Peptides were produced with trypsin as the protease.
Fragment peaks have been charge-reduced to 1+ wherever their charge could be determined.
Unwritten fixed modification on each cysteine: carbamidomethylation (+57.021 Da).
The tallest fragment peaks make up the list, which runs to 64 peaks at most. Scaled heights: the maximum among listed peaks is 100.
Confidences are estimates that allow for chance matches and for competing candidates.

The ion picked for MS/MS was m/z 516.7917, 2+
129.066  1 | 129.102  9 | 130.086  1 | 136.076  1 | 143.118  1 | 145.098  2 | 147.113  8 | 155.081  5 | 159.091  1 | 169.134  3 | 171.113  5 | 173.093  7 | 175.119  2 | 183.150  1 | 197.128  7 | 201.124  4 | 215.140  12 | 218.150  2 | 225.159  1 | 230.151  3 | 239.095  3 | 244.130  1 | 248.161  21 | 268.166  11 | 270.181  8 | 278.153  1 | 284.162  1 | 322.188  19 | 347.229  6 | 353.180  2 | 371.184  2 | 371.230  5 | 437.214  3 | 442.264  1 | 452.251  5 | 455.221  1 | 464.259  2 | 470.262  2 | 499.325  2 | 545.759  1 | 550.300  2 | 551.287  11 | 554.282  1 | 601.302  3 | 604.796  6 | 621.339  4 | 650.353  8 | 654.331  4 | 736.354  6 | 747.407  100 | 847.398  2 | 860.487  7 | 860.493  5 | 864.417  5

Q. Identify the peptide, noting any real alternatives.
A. ATLPVSSVMK
Est. probability: 0.99
Next best: none found

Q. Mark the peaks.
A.
129.10,y1-H2O
130.09,y1-NH3
145.10,a2
147.11,y1
155.08,b2-H2O
169.13,int(PV-CO)
173.09,b2
197.13,int(PV)
215.14,int(TL)
268.17,b3-H2O
278.15,y2
284.16,int(PVS)
464.26,y4
470.26,int(PVSSV)
551.29,y5
601.30,int(PVSSVM)
650.35,y6
747.41,y7
860.49,y8

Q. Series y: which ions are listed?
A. y1, y2, y4, y5, y6, y7 and y8.

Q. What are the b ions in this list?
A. b2.